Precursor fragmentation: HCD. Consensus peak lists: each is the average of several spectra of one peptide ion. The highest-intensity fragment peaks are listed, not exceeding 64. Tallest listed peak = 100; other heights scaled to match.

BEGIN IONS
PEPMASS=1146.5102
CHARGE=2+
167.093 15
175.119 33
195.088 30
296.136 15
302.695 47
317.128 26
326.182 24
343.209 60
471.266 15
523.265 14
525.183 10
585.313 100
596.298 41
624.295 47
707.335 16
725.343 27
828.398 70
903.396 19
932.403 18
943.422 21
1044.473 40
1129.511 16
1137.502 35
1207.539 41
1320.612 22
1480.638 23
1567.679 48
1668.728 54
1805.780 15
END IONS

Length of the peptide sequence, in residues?
The peptide is 21 residues long.

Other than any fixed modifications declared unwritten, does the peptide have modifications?
Yes. To be listed: carbamidomethylation on C10.

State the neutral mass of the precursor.
It comes to 2291.006 Da, via (m/z − 1.00728) × 2.

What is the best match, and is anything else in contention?
- AMGGIGHTSC[Carbamidomethyl]LYTDQDNQPAR (prob. 0.99)

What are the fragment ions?
585.313 is y5, 828.398 is y7, 343.209 is y3, 1668.728 is y14, 1567.679 is y13, 624.295 is b7, 596.298 is a7, 1207.539 is y10, 1044.473 is y9, 1137.502 is prec-H2O²⁺, 175.119 is y1, 195.088 is int GH, 725.343 is b8, 317.128 is b4, 326.182 is y3-NH3, 1480.638 is y12, 1320.612 is y11, 943.422 is y8, 903.396 is y15²⁺, 707.335 is b8-H2O, 471.266 is y4, 167.093 is int GH-CO, 296.136 is int GHT, 1805.780 is y15

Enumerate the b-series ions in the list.
b4, b7 and b8.

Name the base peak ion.
Ion y5 is the peak at m/z 585.313: the last 5 residues (NQPAR), charge 1+.

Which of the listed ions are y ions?
y1, y3, y4, y5, y7, y8, y9, y10, y11, y12, y13, y14 and y15.